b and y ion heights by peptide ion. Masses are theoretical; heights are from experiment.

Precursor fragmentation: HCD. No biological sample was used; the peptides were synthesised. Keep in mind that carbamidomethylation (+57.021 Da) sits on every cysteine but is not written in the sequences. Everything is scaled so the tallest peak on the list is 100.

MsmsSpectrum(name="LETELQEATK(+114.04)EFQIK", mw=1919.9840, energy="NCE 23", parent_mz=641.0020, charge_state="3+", mass_to_charge=[1207.632, 1078.589, 1007.552, 914.447, 906.504, 904.457, 843.409, 839.936, 789.412, 724.891, 714.367, 668.349, 664.366, 629.320, 604.320, 586.308, 539.798, 535.324, 504.280, 473.224, 453.756, 388.255, 344.182, 260.197, 243.134, 147.113], y=[2, 3, 4, 1, 3, 15, 1, 100, 9, 13, 1, 6, 6, 9, 4, 2, 4, 4, 6, 3, 3, 2, 5, 3, 50, 4], ann=["y9", "y8", "y7", "b8", "y6", "y14++", "b7", "y13++", "y12++", "y11++", "b6", "y10++", "y5", "b10++", "y9++", "b5", "y8++", "y4", "y7++", "b4", "y6++", "y3", "b3", "y2", "b2", "y1"])

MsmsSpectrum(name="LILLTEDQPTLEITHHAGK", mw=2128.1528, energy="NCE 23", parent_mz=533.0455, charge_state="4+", mass_to_charge=[1005.548, 926.519, 895.458, 892.464, 838.916, 798.461, 788.392, 763.421, 723.870, 683.434, 666.357, 650.337, 635.002, 602.328, 597.307, 559.613, 554.391, 553.801, 549.289, 503.277, 453.344, 446.735, 412.230, 401.888, 382.214, 340.259, 275.171, 227.175], y=[1, 2, 3, 2, 27, 6, 6, 2, 10, 3, 4, 3, 6, 100, 5, 7, 4, 9, 1, 7, 8, 3, 2, 31, 1, 14, 1, 33], ann=["y9", "b8", "y16++", "y8", "y15++", "b7", "y14++", "y7", "y13++", "b6", "y12++", "y6", "y17+++", "y11++", "y16+++", "y15+++", "b5", "y10++", "y5", "y9++", "b4", "y8++", "y4", "y11+++", "y7++", "b3", "y3", "b2"])

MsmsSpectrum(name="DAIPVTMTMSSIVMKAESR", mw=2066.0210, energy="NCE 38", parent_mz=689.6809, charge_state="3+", mass_to_charge=[1339.671, 1238.623, 1107.583, 1020.551, 933.519, 884.444, 835.917, 820.435, 786.383, 735.859, 721.366, 670.339, 619.815, 590.326, 554.295, 510.779, 496.277, 462.231, 410.721, 391.194, 361.187, 300.155, 262.151, 187.071, 175.119], y=[28, 32, 57, 35, 24, 17, 10, 67, 44, 12, 49, 27, 12, 35, 10, 4, 4, 37, 5, 13, 8, 23, 48, 59, 100], ann=["y12", "y11", "y10", "y9", "y8", "y16++", "y15++", "y7", "y14++", "y13++", "y6", "y12++", "y11++", "y5", "y10++", "y9++", "b5", "y4", "y7++", "y3", "y6++", "b3", "y2", "b2", "y1"])

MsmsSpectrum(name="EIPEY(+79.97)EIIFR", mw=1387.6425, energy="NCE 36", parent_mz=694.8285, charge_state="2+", mass_to_charge=[1146.523, 1049.470, 920.428, 712.259, 677.398, 573.765, 548.355, 435.271, 322.187, 243.134, 175.119], y=[33, 30, 35, 10, 10, 100, 12, 17, 17, 1, 20], ann=["y8", "y7", "y6", "b5", "y5", "y8++", "y4", "y3", "y2", "b2", "y1"])

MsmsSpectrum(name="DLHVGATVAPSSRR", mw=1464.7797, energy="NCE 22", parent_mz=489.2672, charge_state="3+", mass_to_charge=[864.457, 793.420, 619.342, 602.337, 550.812, 501.278, 472.767, 465.246, 437.249, 366.177, 337.191, 301.672, 229.118], y=[1, 1, 23, 4, 78, 100, 4, 20, 6, 38, 3, 7, 3], ann=["b9", "b8", "y12++", "y5", "y11++", "y10++", "y9++", "b4", "y8++", "b3", "y6++", "y5++", "b2"])

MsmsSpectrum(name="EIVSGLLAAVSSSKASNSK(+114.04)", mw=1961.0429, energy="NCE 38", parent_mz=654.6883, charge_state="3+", mass_to_charge=[1250.634, 1179.596, 1108.559, 1009.491, 922.459, 835.427, 748.395, 620.300, 549.263, 486.256, 462.231, 348.188, 261.156, 243.134], y=[42, 41, 50, 100, 47, 26, 24, 26, 20, 9, 9, 29, 49, 79], ann=["y12", "y11", "y10", "y9", "y8", "y7", "y6", "y5", "y4", "b5", "y3", "y2", "y1", "b2"])

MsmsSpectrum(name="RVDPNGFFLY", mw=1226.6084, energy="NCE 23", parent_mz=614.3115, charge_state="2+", mass_to_charge=[1046.542, 933.458, 857.419, 786.389, 639.321, 582.299, 523.775, 467.233, 442.234, 393.698, 371.204, 295.165, 182.081], y=[36, 100, 2, 44, 6, 3, 30, 48, 7, 14, 5, 31, 27], ann=["b9", "b8", "y7", "b7", "b6", "b5", "b9++", "b8++", "y3", "b7++", "b3", "y2", "y1"])

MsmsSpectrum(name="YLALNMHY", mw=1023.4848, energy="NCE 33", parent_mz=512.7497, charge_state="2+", mass_to_charge=[861.429, 748.345, 677.308, 564.224, 450.181, 319.140, 277.155, 182.081], y=[25, 100, 23, 17, 11, 71, 36, 85], ann=["y7", "y6", "y5", "y4", "y3", "y2", "b2", "y1"])

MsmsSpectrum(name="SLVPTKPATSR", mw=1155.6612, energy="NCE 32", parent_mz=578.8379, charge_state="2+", mass_to_charge=[956.552, 857.484, 760.431, 659.383, 531.289, 478.780, 434.236, 429.246, 380.719, 330.195, 300.192, 201.123, 175.119], y=[5, 100, 10, 9, 43, 18, 1, 95, 2, 6, 8, 65, 4], ann=["y9", "y8", "y7", "y6", "y5", "y9++", "y4", "y8++", "y7++", "y6++", "b3", "b2", "y1"])

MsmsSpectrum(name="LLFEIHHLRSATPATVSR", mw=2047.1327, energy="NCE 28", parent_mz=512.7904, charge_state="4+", mass_to_charge=[837.955, 793.944, 773.434, 731.405, 716.892, 709.899, 659.375, 648.363, 645.690, 630.357, 607.995, 580.340, 579.833, 558.973, 533.304, 523.291, 515.958, 478.264, 462.267, 361.219, 315.682, 262.151, 231.637, 227.175, 175.119], y=[3, 4, 6, 2, 10, 8, 1, 13, 28, 7, 100, 2, 5, 4, 3, 2, 6, 5, 12, 4, 5, 4, 1, 9, 1], ann=["y15++", "b14++", "y14++", "y7", "y13++", "b12++", "b11++", "y12++", "y17+++", "y6", "y16+++", "b9++", "y11++", "y15+++", "y5", "y10++", "y14+++", "y13+++", "y4", "y3", "y6++", "y2", "y4++", "b2", "y1"])

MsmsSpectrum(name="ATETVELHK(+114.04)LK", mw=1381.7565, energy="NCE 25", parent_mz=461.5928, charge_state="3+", mass_to_charge=[1081.636, 980.589, 881.520, 752.478, 656.367, 639.394, 605.843, 541.322, 502.335, 490.798, 441.264, 376.742, 320.200, 302.135, 260.197, 173.092, 147.113], y=[2, 3, 13, 9, 32, 13, 100, 53, 8, 19, 10, 7, 2, 1, 3, 22, 5], ann=["y8", "y7", "y6", "y5", "y10++", "y4", "y9++", "y8++", "y3", "y7++", "y6++", "y5++", "y4++", "b3", "y2", "b2", "y1"])

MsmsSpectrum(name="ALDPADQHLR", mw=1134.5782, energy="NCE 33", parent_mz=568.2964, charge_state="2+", mass_to_charge=[951.464, 836.437, 739.385, 668.347, 553.320, 476.236, 425.262, 418.722, 370.196, 334.677, 300.155, 288.203, 185.128, 175.119], y=[20, 58, 15, 15, 14, 21, 5, 100, 4, 1, 13, 4, 22, 7], ann=["y8", "y7", "y6", "y5", "y4", "y8++", "y3", "y7++", "y6++", "y5++", "b3", "y2", "b2", "y1"])

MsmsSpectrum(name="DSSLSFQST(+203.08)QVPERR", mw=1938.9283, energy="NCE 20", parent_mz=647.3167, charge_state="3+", mass_to_charge=[869.442, 825.926, 769.384, 725.868, 652.334, 588.304, 490.214, 403.182, 290.098, 203.066], y=[100, 7, 23, 9, 3, 2, 1, 2, 2, 3], ann=["y13++", "y12++", "y11++", "y10++", "y9++", "y8++", "b5", "b4", "b3", "b2"])

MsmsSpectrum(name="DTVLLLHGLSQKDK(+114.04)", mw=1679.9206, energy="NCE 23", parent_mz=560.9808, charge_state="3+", mass_to_charge=[962.567, 889.474, 849.483, 732.930, 719.368, 710.893, 683.396, 632.336, 626.854, 570.312, 542.318, 525.303, 513.770, 504.278, 429.234, 376.183, 360.188, 316.150, 261.156, 217.082], y=[1, 2, 1, 77, 7, 2, 100, 2, 37, 18, 9, 1, 8, 2, 6, 1, 2, 10, 2, 24], ann=["b9", "y7", "b8", "y12++", "y5", "b13++", "y11++", "y4", "y10++", "y9++", "b5", "b10++", "y8++", "y3", "b4", "y2", "y5++", "b3", "y1", "b2"])